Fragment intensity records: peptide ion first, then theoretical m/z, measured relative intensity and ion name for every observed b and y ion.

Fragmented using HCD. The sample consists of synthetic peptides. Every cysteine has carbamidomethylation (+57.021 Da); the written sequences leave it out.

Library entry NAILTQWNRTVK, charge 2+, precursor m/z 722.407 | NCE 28
147.113; 0.221 = y1 | 186.087; 0.489 = b2
246.181; 0.070 = y2 | 299.171; 1.000 = b3
347.229; 0.052 = y3 | 412.255; 0.176 = b4
466.259; 0.013 = y7++ | 503.330; 0.057 = y4
513.303; 0.075 = b5 | 516.783; 0.099 = y8++
549.296; 0.048 = b9++ | 573.325; 0.288 = y9++
599.820; 0.113 = b10++ | 617.373; 0.163 = y5
629.867; 0.440 = y10++ | 641.362; 0.033 = b6
649.354; 0.012 = b11++ | 665.385; 0.117 = y11++
803.452; 0.312 = y6 | 827.441; 0.033 = b7
931.511; 0.256 = y7 | 941.484; 0.013 = b8
1032.558; 0.720 = y8 | 1097.585; 0.052 = b9
1145.643; 0.718 = y9 | 1198.633; 0.086 = b10
1258.727; 0.123 = y10 | 1297.701; 0.233 = b11

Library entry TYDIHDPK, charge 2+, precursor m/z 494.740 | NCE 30
147.113; 0.090 = y1 | 244.166; 1.000 = y2
265.118; 0.075 = b2 | 359.193; 0.031 = y3
380.145; 0.193 = b3 | 444.217; 0.021 = y7++
493.229; 0.020 = b4 | 496.251; 0.064 = y4
609.336; 0.061 = y5 | 630.288; 0.053 = b5
724.362; 0.317 = y6 | 745.315; 0.545 = b6
887.426; 0.030 = y7

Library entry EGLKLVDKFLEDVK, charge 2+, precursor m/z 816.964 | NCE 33
147.113; 0.517 = y1 | 187.071; 0.300 = b2
246.181; 1.000 = y2 | 300.155; 0.172 = b3
361.208; 0.352 = y3 | 428.250; 0.170 = b4
490.251; 0.309 = y4 | 515.800; 0.028 = b9++
541.334; 0.507 = b5 | 546.800; 0.022 = y9++
572.342; 0.034 = b10++ | 603.335; 0.433 = y5
603.342; 0.433 = y10++ | 636.864; 0.073 = b11++
640.403; 0.280 = b6 | 667.390; 0.344 = y11++
694.377; 0.429 = b12++ | 723.932; 0.072 = y12++
743.911; 0.102 = b13++ | 750.403; 0.290 = y6
752.443; 0.193 = y13++ | 755.430; 0.211 = b7
878.498; 0.396 = y7 | 883.525; 0.092 = b8
993.525; 0.536 = y8 | 1030.593; 0.089 = b9
1092.594; 0.745 = y9 | 1143.677; 0.086 = b10
1205.678; 0.706 = y10 | 1272.720; 0.088 = b11
1333.773; 0.130 = y11 | 1387.747; 0.207 = b12
1486.815; 0.040 = b13

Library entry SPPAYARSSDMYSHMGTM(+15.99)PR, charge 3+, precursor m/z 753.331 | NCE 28
175.119; 0.058 = y1 | 185.092; 0.258 = b2
423.191; 0.184 = y7++ | 466.707; 0.061 = y8++
577.276; 0.315 = y5 | 613.759; 0.258 = y10++
708.317; 0.231 = y6 | 775.838; 0.268 = b14++
841.359; 0.185 = b15++ | 845.376; 0.059 = y7
932.408; 0.088 = y8 | 988.924; 0.071 = y17++
1037.451; 1.000 = y18++ | 1163.515; 0.075 = b11

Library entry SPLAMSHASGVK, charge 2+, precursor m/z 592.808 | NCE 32
147.113; 0.254 = y1 | 185.092; 0.674 = b2
246.181; 0.034 = y2 | 298.176; 0.589 = b3
299.669; 0.010 = y6++ | 303.203; 0.074 = y3
343.185; 0.013 = y7++ | 369.213; 0.473 = b4
390.235; 0.189 = y4 | 408.705; 0.062 = y8++
441.711; 0.005 = b9++ | 444.224; 0.161 = y9++
461.272; 0.182 = y5 | 470.221; 0.038 = b10++
500.254; 0.096 = b5 | 500.766; 0.219 = y10++
519.755; 0.007 = b11++ | 549.292; 0.592 = y11++
587.286; 0.024 = b6 | 598.331; 0.224 = y6
685.363; 0.579 = y7 | 724.345; 0.027 = b7
795.382; 0.044 = b8 | 816.403; 0.793 = y8
882.414; 0.035 = b9 | 887.440; 1.000 = y9
939.435; 0.070 = b10 | 1000.524; 0.445 = y10
1038.504; 0.080 = b11 | 1097.577; 0.015 = y11

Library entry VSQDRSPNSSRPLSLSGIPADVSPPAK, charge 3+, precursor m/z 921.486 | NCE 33
147.113; 0.073 = y1 | 187.108; 0.047 = b2
218.150; 0.038 = y2 | 315.203; 0.238 = y3
412.255; 1.000 = y4 | 499.287; 0.113 = y5
586.294; 0.038 = b5 | 598.356; 0.075 = y6
607.797; 0.078 = b11++ | 673.326; 0.020 = b6
713.383; 0.023 = y7 | 756.382; 0.018 = b14++
856.440; 0.036 = b16++ | 881.473; 0.069 = y9
884.950; 0.197 = b17++ | 941.492; 0.443 = b18++
1025.537; 0.052 = b20++ | 1083.051; 0.996 = b21++
1132.585; 0.108 = b22++ | 1138.610; 0.022 = y12
1176.101; 0.355 = b23++ | 1214.587; 0.018 = b11

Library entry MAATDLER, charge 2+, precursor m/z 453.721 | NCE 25
175.119; 0.053 = y1 | 203.085; 0.424 = b2
274.122; 0.138 = b3 | 304.162; 0.014 = y2
317.164; 0.008 = y5++ | 352.682; 0.015 = y6++
375.170; 0.016 = b4 | 388.201; 0.004 = y7++
417.246; 0.080 = y3 | 532.273; 0.164 = y4
633.320; 0.361 = y5 | 704.357; 1.000 = y6
775.394; 0.554 = y7

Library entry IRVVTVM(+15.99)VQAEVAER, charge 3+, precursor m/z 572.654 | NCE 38
175.119; 1.000 = y1 | 304.162; 0.098 = y2
375.199; 0.119 = y3 | 408.244; 0.069 = b7++
468.329; 0.063 = b4 | 474.267; 0.161 = y4
569.377; 0.152 = b5 | 603.310; 0.197 = y5
668.445; 0.299 = b6 | 674.347; 0.419 = y6
674.350; 0.419 = y12++ | 802.405; 0.291 = y7
815.481; 0.214 = b7 | 901.474; 0.145 = y8

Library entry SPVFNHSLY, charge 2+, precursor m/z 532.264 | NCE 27
182.081; 0.689 = y1 | 185.092; 0.592 = b2
284.160; 0.391 = b3 | 295.165; 0.214 = y2
341.669; 0.178 = b6++ | 382.197; 0.016 = y3
385.185; 0.542 = b7++ | 431.229; 0.078 = b4
440.222; 0.122 = y7++ | 441.727; 0.259 = b8++
488.748; 1.000 = y8++ | 519.256; 0.150 = y4
545.272; 0.035 = b5 | 633.299; 0.226 = y5
682.331; 0.167 = b6 | 769.363; 0.306 = b7
780.367; 0.861 = y6 | 879.436; 0.696 = y7
882.447; 0.285 = b8 | 976.489; 0.073 = y8

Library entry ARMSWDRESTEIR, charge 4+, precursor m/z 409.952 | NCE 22
144.605; 0.015 = y2++ | 175.119; 0.206 = y1
180.097; 0.024 = b3++ | 209.126; 0.013 = y3++
223.613; 0.016 = b4++ | 228.146; 0.177 = b2
259.650; 0.034 = y4++ | 288.203; 0.690 = y2
316.652; 0.113 = b5++ | 344.828; 0.023 = b8+++
359.186; 0.159 = b3 | 374.166; 0.032 = b6++
397.863; 0.027 = y9+++ | 417.246; 0.581 = y3
445.738; 0.197 = y7++ | 446.218; 0.329 = b4
452.216; 0.035 = b7++ | 503.252; 1.000 = y8++
516.738; 0.230 = b8++ | 518.293; 0.077 = y4
522.588; 0.031 = y12+++ | 560.254; 0.443 = b9++
596.291; 0.383 = y9++ | 605.325; 0.184 = y5
610.777; 0.357 = b10++ | 639.807; 0.167 = y10++
675.299; 0.066 = b11++

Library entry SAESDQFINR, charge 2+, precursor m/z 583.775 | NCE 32
159.076; 0.715 = b2 | 175.119; 0.176 = y1
288.119; 0.168 = b3 | 289.162; 0.386 = y2
375.151; 0.071 = b4 | 402.246; 0.394 = y3
490.178; 0.031 = b5 | 549.314; 0.486 = y4
618.237; 0.007 = b6 | 677.373; 0.535 = y5
765.305; 0.009 = b7 | 792.400; 0.502 = y6
879.432; 1.000 = y7 | 1008.474; 0.520 = y8
1079.512; 0.016 = y9

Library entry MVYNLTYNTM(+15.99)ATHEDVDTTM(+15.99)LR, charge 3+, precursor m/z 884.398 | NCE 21
175.119; 0.012 = y1 | 231.116; 0.300 = b2
394.180; 0.092 = b3 | 508.222; 0.102 = b4
536.286; 0.007 = y4 | 616.782; 0.045 = y10++
621.307; 0.164 = b5 | 637.334; 0.035 = y5
667.306; 0.022 = y11++ | 702.825; 0.038 = y12++
722.354; 0.046 = b6 | 752.361; 0.025 = y6
776.343; 0.044 = y13++ | 826.866; 0.077 = y14++
851.429; 0.025 = y7 | 900.882; 0.008 = b15++
965.419; 0.451 = y16++ | 999.460; 0.011 = b8
1007.930; 0.024 = b17++ | 1015.943; 1.000 = y17++
1072.485; 0.291 = y18++ | 1095.499; 0.013 = y9
1129.507; 0.299 = y19++ | 1211.038; 0.499 = y20++
1232.558; 0.011 = y10 | 1247.543; 0.009 = b10
1260.573; 0.031 = y21++